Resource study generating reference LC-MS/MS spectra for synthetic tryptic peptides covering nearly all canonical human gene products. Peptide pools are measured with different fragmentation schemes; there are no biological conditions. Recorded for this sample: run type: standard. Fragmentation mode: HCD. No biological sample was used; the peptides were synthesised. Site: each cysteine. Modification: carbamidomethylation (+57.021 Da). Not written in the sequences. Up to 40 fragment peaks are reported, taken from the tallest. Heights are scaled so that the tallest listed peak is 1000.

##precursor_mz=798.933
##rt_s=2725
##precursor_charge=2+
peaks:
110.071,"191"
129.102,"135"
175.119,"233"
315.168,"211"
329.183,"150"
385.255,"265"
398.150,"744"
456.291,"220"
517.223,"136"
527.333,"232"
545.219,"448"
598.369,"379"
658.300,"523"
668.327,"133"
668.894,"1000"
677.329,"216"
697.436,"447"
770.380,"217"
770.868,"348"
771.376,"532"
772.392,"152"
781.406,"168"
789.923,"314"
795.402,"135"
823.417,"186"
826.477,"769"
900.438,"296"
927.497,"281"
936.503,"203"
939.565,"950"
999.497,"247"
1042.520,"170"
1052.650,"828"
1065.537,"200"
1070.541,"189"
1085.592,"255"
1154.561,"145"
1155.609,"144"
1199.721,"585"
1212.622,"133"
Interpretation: MEHFLLEVAAAPLR
Assignment confidence: almost certain, 99%
Next best: none found
Chemical formula: C73H117N19O19S | Theoretical neutral mass: 1595.8494 Da | Explained intensity: 74% | Bond coverage: 11 of 13 | Neutral mass: 1595.851 Da
Peak identities: {"110.07": "immonium H", "175.12": "y1", "385.26": "y3", "398.15": "b3", "456.29": "y4", "517.22": "a4", "527.33": "y5", "545.22": "b4", "598.37": "y6", "658.30": "b5", "668.89": "y12++", "697.44": "y7", "771.38": "b6", "789.92": "parent-H2O++", "826.48": "y8", "900.44": "b7", "939.57": "y9", "999.50": "b8", "1052.65": "y10", "1070.54": "b9", "1199.72": "y11", "1212.62": "b11"}